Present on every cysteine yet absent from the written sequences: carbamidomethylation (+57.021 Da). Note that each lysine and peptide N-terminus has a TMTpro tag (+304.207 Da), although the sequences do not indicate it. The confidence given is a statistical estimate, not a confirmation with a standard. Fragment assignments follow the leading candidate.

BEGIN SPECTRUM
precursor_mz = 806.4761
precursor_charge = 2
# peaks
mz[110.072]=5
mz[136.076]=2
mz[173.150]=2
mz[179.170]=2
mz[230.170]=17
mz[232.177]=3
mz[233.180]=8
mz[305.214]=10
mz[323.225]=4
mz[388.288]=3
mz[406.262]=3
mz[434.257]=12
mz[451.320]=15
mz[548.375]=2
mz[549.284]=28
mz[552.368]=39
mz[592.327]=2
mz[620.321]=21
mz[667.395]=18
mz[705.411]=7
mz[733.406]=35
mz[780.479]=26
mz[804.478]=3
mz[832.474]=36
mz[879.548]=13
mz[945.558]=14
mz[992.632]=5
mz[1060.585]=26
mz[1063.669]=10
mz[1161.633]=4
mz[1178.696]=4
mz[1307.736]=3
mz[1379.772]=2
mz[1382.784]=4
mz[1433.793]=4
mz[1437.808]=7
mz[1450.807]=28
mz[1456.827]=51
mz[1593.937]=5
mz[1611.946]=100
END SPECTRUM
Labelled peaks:
451.320 → y1 +K
552.368 → y2 +T
667.395 → y3 +D
780.479 → y4 +L
879.548 → y5 +V
992.632 → y6 +L
1063.669 → y7 +A
1178.696 → y8 +D
434.257 → b1 +E
549.284 → b2 +D
620.321 → b3 +A
733.406 → b4 +L
832.474 → b5 +V
945.558 → b6 +L
1060.585 → b7 +D
1161.633 → b8 +T
406.262 → a1
592.327 → a3
705.411 → a4
804.478 → a5
1611.946 → p
305.214 → tag ion
Candidates:
1. EDALVLDTK	99%
Elemental formula: C59[13C]14H124N12[15N]4O23 | Calculated monoisotopic mass: 1610.9376 Da | Mass error: +0.0 ppm | Bonds covered: 8 of 8 | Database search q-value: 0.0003 | Protein: Protein unc-45 homolog B (UNC45B, A0A9F2WF69) | Protein's organism: Python bivittatus | Neutral mass: 1610.938 Da

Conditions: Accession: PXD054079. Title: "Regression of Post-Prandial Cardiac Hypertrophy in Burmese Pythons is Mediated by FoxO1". Taxonomy: Python bivittatus. The sample: material: heart ventricle tissue; mixed: pooled feeding timepoints (TMT multiplex). The proteins were cleaved with trypsin. Acquired on Q Exactive HF-X. The peak lists were processed by MaxQuant, which moves fragments of known charge to their 1+ m/z.